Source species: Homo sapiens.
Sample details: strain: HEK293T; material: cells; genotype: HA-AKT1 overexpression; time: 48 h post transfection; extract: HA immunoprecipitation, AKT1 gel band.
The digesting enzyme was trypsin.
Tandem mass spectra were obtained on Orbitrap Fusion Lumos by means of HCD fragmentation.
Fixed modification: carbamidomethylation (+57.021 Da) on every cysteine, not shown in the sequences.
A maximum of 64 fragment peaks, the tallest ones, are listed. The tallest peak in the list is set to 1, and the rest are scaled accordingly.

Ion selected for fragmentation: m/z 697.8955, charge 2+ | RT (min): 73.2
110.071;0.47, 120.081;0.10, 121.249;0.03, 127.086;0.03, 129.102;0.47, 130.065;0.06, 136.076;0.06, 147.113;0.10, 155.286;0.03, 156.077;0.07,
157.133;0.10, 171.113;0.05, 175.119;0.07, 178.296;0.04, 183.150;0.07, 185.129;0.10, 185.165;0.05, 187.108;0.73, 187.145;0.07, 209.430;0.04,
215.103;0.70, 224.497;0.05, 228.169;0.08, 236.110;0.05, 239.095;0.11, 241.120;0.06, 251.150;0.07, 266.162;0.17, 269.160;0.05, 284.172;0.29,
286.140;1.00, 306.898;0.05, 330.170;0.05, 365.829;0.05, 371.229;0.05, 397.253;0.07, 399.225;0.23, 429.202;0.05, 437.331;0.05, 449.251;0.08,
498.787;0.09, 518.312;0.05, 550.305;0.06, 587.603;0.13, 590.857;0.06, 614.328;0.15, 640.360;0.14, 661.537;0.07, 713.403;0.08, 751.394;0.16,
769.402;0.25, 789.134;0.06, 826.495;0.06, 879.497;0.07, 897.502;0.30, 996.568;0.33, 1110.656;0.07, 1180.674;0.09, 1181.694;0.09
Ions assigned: 286.14 is b3, 187.11 is a2, 215.10 is b2, 110.07 is immonium H, 129.10 is y1-H2O, 996.57 is y8, 897.50 is y7, 284.17 is y2, 769.40 is y6, 399.23 is b4, 266.16 is y2-H2O, 751.39 is y6-H2O, 640.36 is y5, 147.11 is y1, 157.13 is AI-CO internal, 185.13 is AI internal, 498.79 is y8(2+), 1180.67 is y10, 449.25 is y7(2+), 228.17 is VK internal, 251.15 is LH internal, 397.25 is y3, 879.50 is y7-H2O, 371.23 is a4, 171.11 is VA internal
Suggested sequence: DVAIVKEGWLHK
Reliability: 99%
Modified residues: none; Bonds covered: 9 of 11; Source protein: RAC-alpha serine/threonine-protein kinase (AKT1, P31749); Residues: 3-14; Precursor neutral mass: 1393.776 Da; Specificity: one end was not made by the enzyme; Residues whose order the peaks leave open: D1-V2, G8-W9